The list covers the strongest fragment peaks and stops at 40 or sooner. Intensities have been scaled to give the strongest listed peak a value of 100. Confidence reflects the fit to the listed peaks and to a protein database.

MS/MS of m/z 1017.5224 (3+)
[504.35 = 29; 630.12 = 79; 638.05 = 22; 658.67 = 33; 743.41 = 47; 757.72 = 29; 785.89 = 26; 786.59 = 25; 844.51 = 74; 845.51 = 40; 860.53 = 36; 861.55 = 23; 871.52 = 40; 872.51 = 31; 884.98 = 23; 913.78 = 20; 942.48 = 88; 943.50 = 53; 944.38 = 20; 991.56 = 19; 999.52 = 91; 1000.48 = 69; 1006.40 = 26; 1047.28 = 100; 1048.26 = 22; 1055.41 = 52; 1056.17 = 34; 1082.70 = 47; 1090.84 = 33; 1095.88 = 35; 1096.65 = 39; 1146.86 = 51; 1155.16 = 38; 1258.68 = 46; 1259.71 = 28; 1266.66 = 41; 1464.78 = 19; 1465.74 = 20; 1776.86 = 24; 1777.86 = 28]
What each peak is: y3 +GAK(tmt) (504.35), y7 (844.51), y8 +F (991.56), y11 +PP(ox)G (1258.68), y11++ (630.12), y12++ +G (658.67), y14++ +PT (757.72), y15++ +G (785.89), y17++ +PT (884.98), y18++ +G (913.78), y21++ +GP(ox)P(ox) (1055.41), y22++ +A (1090.84), b6 (743.41), b8 +GA (871.52), b9 +A (942.48), b10 +G (999.52), y7 M+1 (845.51), b9 M+1 (943.50), b10 M+1 (1000.48), y11 M+1 (1259.71)
Proposed sequence: (tmt)-GNDGAVGAAGP(ox)P(ox)GPTGPTGPP(ox)GFP(ox)GAVGAK(tmt) - doubtful; (tmt)-GNDGAVGAAGPP(ox)GP(ox)TGPTGPP(ox)GFP(ox)GAVGAK(tmt) - doubtful
Same sequence; the site is what is uncertain.

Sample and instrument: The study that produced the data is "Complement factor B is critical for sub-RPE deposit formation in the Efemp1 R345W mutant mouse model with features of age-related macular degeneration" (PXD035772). Sample species: Mus musculus. Enzymatic digestion was performed using trypsin. These are CID spectra acquired on Orbitrap Fusion Lumos. Fragment tolerance: 0.5 m/z.